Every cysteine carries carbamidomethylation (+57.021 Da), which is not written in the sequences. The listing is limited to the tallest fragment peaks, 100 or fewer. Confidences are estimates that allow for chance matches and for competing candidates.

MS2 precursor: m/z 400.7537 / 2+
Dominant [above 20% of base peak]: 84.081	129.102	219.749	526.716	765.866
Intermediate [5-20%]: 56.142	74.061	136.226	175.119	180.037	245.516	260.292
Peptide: unassigned

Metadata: Taxon: Borreliella burgdorferi. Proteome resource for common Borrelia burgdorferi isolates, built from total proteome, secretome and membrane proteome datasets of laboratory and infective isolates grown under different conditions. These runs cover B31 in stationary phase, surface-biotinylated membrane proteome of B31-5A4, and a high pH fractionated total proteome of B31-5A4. Conditions of this sample: strain: B31-5A4; method: Q Exactive.